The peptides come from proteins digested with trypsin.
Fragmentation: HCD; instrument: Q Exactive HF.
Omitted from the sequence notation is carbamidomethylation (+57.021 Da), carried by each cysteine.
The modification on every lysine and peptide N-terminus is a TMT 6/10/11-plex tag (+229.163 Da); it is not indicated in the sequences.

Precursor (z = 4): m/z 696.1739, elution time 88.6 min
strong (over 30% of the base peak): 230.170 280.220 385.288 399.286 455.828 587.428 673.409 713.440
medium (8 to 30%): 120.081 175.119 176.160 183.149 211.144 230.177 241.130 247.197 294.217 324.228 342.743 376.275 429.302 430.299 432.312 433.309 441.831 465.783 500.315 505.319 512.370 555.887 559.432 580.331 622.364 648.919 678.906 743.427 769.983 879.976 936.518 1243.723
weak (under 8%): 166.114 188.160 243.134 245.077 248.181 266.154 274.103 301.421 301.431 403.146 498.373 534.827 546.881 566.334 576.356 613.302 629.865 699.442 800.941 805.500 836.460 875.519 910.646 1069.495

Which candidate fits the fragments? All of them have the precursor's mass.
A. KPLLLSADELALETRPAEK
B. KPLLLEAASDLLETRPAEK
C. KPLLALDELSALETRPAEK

KPLLLSADELALETRPAEK, candidate A. b and y ion matches: 25 for A, 15 for B and 16 for C.

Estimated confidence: 0.99
Annotated peaks:
mz,ion
376.275,y1
505.319,y2
576.356,y3
673.409,y4
465.783,y6(2+)
1243.723,y9
622.364,y9(2+)
678.906,y10(2+)
743.427,y11(2+)
800.941,y12(2+)
836.460,y13(2+)
879.976,y14(2+)
936.518,y15(2+)
587.428,b1
294.217,b1(2+)
342.743,b2(2+)
399.286,b3(2+)
910.646,b4
455.828,b4(2+)
512.370,b5(2+)
555.887,b6(2+)
648.919,b8(2+)
713.440,b9(2+)
769.983,b10(2+)
805.500,b11(2+)
546.881,b6-H2O(2+)
559.432,a1
183.149,int(PL-CO)
211.144,int(PL)
243.134,int(EL)
245.077,int(DE)
274.103,int(SAD)
324.228,int(PLL)
403.146,int(SADE)
230.170,whole tag